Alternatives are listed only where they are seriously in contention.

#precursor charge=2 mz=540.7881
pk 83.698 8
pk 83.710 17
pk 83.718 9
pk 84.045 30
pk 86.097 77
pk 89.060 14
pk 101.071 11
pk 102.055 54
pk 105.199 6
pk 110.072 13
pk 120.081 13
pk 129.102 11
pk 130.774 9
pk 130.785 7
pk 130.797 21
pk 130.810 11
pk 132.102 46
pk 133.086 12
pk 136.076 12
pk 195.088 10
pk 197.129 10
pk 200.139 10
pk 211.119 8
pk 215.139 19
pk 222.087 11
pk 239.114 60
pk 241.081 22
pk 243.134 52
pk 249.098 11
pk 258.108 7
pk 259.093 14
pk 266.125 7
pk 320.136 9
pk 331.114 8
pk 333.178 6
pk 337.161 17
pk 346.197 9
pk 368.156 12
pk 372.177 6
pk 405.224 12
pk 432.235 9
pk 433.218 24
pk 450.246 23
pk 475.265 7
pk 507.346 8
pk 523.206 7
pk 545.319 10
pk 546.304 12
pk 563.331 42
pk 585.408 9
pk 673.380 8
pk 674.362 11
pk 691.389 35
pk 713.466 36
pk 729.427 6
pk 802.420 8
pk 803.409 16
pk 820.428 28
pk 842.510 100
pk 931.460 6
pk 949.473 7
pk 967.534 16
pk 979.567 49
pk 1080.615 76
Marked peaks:
132.102 y1
266.125 b2
337.161 b3
450.246 b4
563.331 b5
691.389 b6
346.197 b6^2
820.428 b7
949.473 b8
243.134 y2-H2O
372.177 y3-H2O
249.098 b2-NH3
320.136 b3-NH3
432.235 b4-H2O
433.218 b4-NH3
545.319 b5-H2O
546.304 b5-NH3
673.380 b6-H2O
674.362 b6-NH3
802.420 b7-H2O
803.409 b7-NH3
931.460 b8-H2O
101.071 a1
84.045 immonium E-H2O
86.097 immonium L/I
102.055 immonium E
110.072 immonium H
Suggested sequence: QHALLQEEL [secure]
Chemical formula: C47H77N13O16; Precursor error: +0.5 ppm; Backbone bonds with an ion: 7 of 8; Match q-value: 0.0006; Observed mass: 1079.562 Da; Residues the ladder does not order: Q1-H2

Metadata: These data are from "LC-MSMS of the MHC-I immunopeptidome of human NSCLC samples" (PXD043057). The sample is from Homo sapiens. Sample conditions: material: lung tumor tissue; clinical group: non-small cell lung carcinoma; extract: MHC class I immunoprecipitation (W6/32), eluted peptides. Proteolytic digestion was not part of the sample preparation. Acquired on orbitrap.